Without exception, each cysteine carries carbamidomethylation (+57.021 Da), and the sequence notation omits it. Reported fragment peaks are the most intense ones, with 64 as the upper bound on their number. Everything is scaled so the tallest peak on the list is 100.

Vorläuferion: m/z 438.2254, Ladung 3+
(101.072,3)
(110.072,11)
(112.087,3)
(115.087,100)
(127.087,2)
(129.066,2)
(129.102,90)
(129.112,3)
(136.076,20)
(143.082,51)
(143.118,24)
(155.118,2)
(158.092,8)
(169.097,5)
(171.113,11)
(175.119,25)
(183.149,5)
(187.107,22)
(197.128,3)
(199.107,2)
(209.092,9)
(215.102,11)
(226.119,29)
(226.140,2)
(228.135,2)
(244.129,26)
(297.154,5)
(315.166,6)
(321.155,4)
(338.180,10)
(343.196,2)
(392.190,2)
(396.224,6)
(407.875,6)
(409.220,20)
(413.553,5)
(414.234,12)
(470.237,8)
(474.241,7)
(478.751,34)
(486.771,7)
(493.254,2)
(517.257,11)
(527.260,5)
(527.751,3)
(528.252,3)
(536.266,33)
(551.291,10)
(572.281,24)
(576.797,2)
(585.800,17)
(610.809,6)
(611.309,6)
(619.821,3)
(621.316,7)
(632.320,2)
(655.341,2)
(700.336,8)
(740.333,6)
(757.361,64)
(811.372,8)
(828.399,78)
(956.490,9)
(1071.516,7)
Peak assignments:
m/z 175.119: y1+
m/z 338.180: y2+
m/z 409.220: y3+
m/z 572.281: y4+
m/z 700.336: y5+
m/z 757.361: y6+
m/z 828.399: y7+
m/z 956.490: y8+
m/z 478.751: y8++
m/z 1071.516: y9+
m/z 536.266: y9++
m/z 585.800: y10++
m/z 621.316: y11++
m/z 143.082: b2+
m/z 158.092: y1-NH3+
m/z 321.155: y2-NH3+
m/z 392.190: y3-NH3+
m/z 740.333: y6-NH3+
m/z 811.372: y7-NH3+
m/z 470.237: y8-NH3++
m/z 527.260: y9-H2O++
m/z 527.751: y9-NH3++
m/z 576.797: y10-H2O++
m/z 115.087: a2+
m/z 129.066: int. AG
m/z 143.118: int. AV-CO
m/z 171.113: int. AV
m/z 187.107: int. VD-CO
m/z 215.102: int. VD
m/z 244.129: int. DK
m/z 315.166: int. DKA
m/z 343.196: int. VDK
m/z 414.234: int. AVDK
m/z 101.072: imm. Q
m/z 112.087: imm. R-NH3
m/z 129.112: imm. R
m/z 136.076: imm. Y
m/z 528.252: y9-NH3++ M+1
Potential peptides: {"AAVDKAGQYAYR": "99%"}
Mods: none | Theoretical neutral mass: 1311.6571 Da | Precursor error: -2.1 ppm | Cleavages seen: 11 of 11 | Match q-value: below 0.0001 | Source protein: Large ribosomal subunit protein bL20 (rplT, B8H308) | Location: 37-48 | Measured neutral mass: 1311.654 Da | Order not shown by the fragments: none

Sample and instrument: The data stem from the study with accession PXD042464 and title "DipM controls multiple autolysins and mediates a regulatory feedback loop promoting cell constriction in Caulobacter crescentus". This one is from Caulobacter vibrioides. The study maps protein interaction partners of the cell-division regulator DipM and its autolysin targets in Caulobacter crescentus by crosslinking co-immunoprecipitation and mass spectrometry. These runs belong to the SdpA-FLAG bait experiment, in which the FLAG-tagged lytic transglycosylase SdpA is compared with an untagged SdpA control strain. Sample details: strain: NA1000 derivative; material: cells; extract: anti-FLAG co-immunoprecipitation after formaldehyde crosslinking. The protease here was trypsin. The peptide ions were fragmented by HCD; the mass spectrometer was Q Exactive Plus.